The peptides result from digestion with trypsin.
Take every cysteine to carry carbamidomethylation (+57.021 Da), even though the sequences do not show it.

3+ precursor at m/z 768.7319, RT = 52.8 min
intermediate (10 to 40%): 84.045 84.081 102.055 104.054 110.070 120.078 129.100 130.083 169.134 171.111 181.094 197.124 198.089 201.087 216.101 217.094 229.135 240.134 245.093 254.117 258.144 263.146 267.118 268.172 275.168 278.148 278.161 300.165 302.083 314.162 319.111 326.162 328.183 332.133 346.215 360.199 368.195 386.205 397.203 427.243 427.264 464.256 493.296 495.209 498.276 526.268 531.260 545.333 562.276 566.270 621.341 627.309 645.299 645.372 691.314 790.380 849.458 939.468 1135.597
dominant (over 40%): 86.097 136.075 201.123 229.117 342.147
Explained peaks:
275.168	y2 +QK
346.215	y3 +A
645.372	y6 +AEV
939.468	y8 +YM
1135.597	y10 +PV
229.117	b2 +DL
328.183	b3 +V
130.083	y1-NH3
258.144	y2-NH3
427.264	y4-H2O
526.268	b5-NH3
201.123	a2
332.133	internal MAE
342.147	internal PPM[Oxidation]
360.199	internal PVY
562.276	internal PVYMA
691.314	internal PVYMAE
84.045	imm. E-H2O
84.081	imm. K-NH3
86.097	imm. L/I
102.055	imm. E
104.054	imm. M
136.075	imm. Y
Matches: {"DLVNTPPM[Oxidation]IATPVYMAEVAQK": 0.85}
Mods: oxidation on M8
Formula: C102H166N24O32S2
Theoretical neutral mass: 2303.1541 Da
Error: +8.6 ppm
Intensity explained: 48%
Bonds covered: 7 of 20
Measured neutral mass: 2303.174 Da
Order not fixed by the main ion series: D1-L2, N4-T11, P12-V13, Y14-M15, A16-V18, Q20-K21